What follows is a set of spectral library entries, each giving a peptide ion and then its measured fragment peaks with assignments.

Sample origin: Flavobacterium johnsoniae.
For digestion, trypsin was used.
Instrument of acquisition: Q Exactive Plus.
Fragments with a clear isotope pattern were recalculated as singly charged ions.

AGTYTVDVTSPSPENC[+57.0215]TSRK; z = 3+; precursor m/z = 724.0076
171.076 ... 43;
175.119 ... 108;
183.113 ... 48 [internal TV-18];
201.123 ... 143 [internal TV];
215.102 ... 48 [internal VD];
229.119 ... 88;
230.112 ... 76 [b3];
237.123 ... 124;
247.106 ... 68;
277.124 ... 42;
299.061 ... 43;
316.152 ... 70;
347.170 ... 77;
371.882 ... 43;
375.167 ... 46 [b4-18];
385.168 ... 46;
432.186 ... 59;
476.210 ... 129 [b5-18];
502.904 ... 42;
504.245 ... 48;
642.305 ... 55;
682.311 ... 108 [y12^2];
682.829 ... 52;
703.359 ... 53;
731.848 ... 145 [y13^2];
767.378 ... 55;
817.911 ... 133;
890.651 ... 49;
902.070 ... 45;
909.448 ... 52;
967.454 ... 140;
991.455 ... 668 [y8];
1007.496 ... 74;
1047.445 ... 85;
1078.495 ... 61 [y9];
1163.580 ... 148;
1175.550 ... 999 [y10];
1262.575 ... 205 [y11];
1262.588 ... 115;
1363.621 ... 123 [y12];
1577.724 ... 422 [y14];
1676.788 ... 244 [y15];
1777.846 ... 323 [y16];
1835.888 ... 662;
1950.908 ... 707
How sure: 99%

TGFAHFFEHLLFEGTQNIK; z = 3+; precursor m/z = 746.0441
155.118 ... 14;
159.076 ... 37 [b2];
183.113 ... 18;
183.149 ... 110;
185.165 ... 24;
187.090 ... 14;
187.144 ... 38;
191.118 ... 21;
199.181 ... 31 [internal LL-28];
200.139 ... 24 [internal NI-28];
201.124 ... 27;
209.104 ... 18 [internal AH];
211.144 ... 117;
212.103 ... 39;
215.140 ... 16;
227.175 ... 17 [internal LL];
228.134 ... 24 [internal NI];
229.118 ... 16;
244.093 ... 23;
246.181 ... 23;
260.197 ... 25 [y2];
261.158 ... 15 [internal LF];
284.171 ... 14;
306.144 ... 73 [b3];
324.228 ... 87;
325.189 ... 24;
342.206 ... 21;
357.216 ... 14 [y3-17];
374.240 ... 66 [y3];
377.180 ... 20 [b4];
401.178 ... 19 [internal GTQN];
423.299 ... 23;
424.220 ... 17;
456.219 ... 20;
485.275 ... 15 [y4-17];
486.250 ... 38;
496.229 ... 21 [b5-18];
514.247 ... 43 [b5];
515.245 ... 58;
554.298 ... 15;
555.293 ... 19;
561.246 ... 26 [internal HFFE];
571.780 ... 25;
580.289 ... 91;
600.797 ... 16;
603.346 ... 25 [y5];
614.315 ... 36;
636.828 ... 23;
644.327 ... 21;
660.366 ... 199 [y6];
698.308 ... 23;
712.364 ... 16 [y18^3];
712.907 ... 15;
713.383 ... 15;
724.356 ... 23 [b12^2];
726.357 ... 23;
727.349 ... 21;
771.394 ... 18 [y7-18];
778.337 ... 18;
788.897 ... 21 [b13^2];
789.405 ... 215 [y7];
789.884 ... 19;
791.394 ... 18;
796.422 ... 20;
805.392 ... 42;
808.381 ... 57 [b7];
817.892 ... 20;
841.380 ... 27;
842.367 ... 38;
844.514 ... 22;
876.439 ... 18;
885.545 ... 21;
904.456 ... 46;
919.434 ... 16;
920.443 ... 20;
922.487 ... 27;
923.466 ... 24;
932.450 ... 21;
936.478 ... 317 [y8];
937.432 ... 420 [b8];
954.474 ... 21;
972.577 ... 50;
1030.470 ... 43;
1040.509 ... 16;
1046.484 ... 364 [a9];
1049.566 ... 424 [y9];
1066.491 ... 41;
1074.479 ... 999 [b9];
1077.552 ... 14;
1162.642 ... 89 [y10];
1183.582 ... 14;
1184.611 ... 17;
1187.566 ... 337 [b10];
1279.641 ... 47;
1300.654 ... 167 [b11];
1505.792 ... 37;
1716.823 ... 41 [b15-18];
1722.900 ... 41 [y14];
1859.947 ... 66 [y15];
2236.114 ... 88 [precursor]
How sure: 99%

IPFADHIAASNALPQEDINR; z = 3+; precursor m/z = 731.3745
159.092 ... 63;
173.092 ... 52;
175.119 ... 20 [y1];
183.149 ... 10 [a2];
215.139 ... 21;
226.119 ... 21 [internal PQ];
243.134 ... 13;
273.118 ... 15 [internal ASN];
283.141 ... 10;
301.151 ... 63;
310.177 ... 57;
386.239 ... 25;
402.246 ... 53 [y3];
423.260 ... 34;
427.703 ... 28 [y7-17^2];
433.231 ... 11 [b8^2];
503.746 ... 36;
512.266 ... 19 [b10^2];
517.273 ... 16 [y4];
552.303 ... 18;
555.290 ... 20;
582.302 ... 19;
590.811 ... 11;
609.303 ... 50;
635.331 ... 14;
646.316 ... 60 [y5];
653.341 ... 16 [a6];
668.336 ... 26;
679.343 ... 23;
681.335 ... 48 [b6];
690.331 ... 11;
721.862 ... 16;
752.369 ... 13;
757.348 ... 13 [y6-17];
764.357 ... 13;
774.375 ... 58 [y6];
794.421 ... 16 [b7];
807.388 ... 14;
808.389 ... 20;
809.406 ... 66;
823.411 ... 15;
836.390 ... 14;
854.414 ... 12;
871.426 ... 999 [y7];
906.469 ... 15;
908.426 ... 48;
936.488 ... 39 [b9];
937.475 ... 14;
945.450 ... 96;
984.509 ... 35 [y8];
1005.530 ... 25;
1024.487 ... 41;
1024.495 ... 17;
1037.469 ... 42;
1037.480 ... 28;
1046.498 ... 220;
1077.507 ... 13;
1095.523 ... 127;
1119.565 ... 80 [b11-18];
1137.569 ... 146 [b11];
1151.557 ... 51;
1190.575 ... 15;
1208.604 ... 256 [b12];
1216.599 ... 39;
1288.642 ... 118;
1289.625 ... 21;
1314.614 ... 15;
1321.682 ... 32 [b13];
1460.730 ... 410
How sure: 99%